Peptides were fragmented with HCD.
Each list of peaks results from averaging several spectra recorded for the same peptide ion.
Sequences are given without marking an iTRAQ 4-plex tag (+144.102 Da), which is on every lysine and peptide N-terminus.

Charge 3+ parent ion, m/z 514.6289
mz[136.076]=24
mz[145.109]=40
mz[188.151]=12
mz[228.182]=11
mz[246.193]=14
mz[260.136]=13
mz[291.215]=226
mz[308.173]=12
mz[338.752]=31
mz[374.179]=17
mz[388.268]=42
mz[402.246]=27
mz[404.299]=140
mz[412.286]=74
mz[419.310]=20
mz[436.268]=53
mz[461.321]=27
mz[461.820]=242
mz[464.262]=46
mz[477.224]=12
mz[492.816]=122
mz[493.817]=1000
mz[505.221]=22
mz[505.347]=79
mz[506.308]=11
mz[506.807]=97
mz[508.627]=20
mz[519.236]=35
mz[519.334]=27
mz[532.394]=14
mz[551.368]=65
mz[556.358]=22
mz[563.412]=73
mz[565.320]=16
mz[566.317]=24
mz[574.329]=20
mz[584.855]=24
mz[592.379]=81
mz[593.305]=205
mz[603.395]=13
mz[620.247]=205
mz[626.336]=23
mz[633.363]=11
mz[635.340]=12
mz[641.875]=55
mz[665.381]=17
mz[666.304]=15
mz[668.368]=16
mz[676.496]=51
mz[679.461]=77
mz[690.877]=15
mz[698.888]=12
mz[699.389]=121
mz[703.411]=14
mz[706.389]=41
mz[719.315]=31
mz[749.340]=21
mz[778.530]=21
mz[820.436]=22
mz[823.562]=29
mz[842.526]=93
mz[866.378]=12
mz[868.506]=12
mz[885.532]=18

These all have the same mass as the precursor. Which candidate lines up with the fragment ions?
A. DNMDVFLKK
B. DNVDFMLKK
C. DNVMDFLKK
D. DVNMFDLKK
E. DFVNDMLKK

Selected: A, DNMDVFLKK. Matching the b and y ions to the spectrum gives 17 for A, 10 for B, 13 for C, 8 for D and 8 for E.

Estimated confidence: very high, 99%
Explained peaks: 145.109 tag ion, 260.136 b1, 291.215 y1, 338.752 y3^2, 374.179 b2, 412.286 y4^2, 461.820 y5^2, 477.224 a3, 505.221 b3, 508.627 p-H2O^3, 519.334 y6^2, 563.412 y2, 584.855 y7^2, 620.247 b4, 626.336 b8^2, 633.363 y8-NH3^2, 641.875 y8^2, 676.496 y3, 719.315 b5, 823.562 y4, 866.378 b6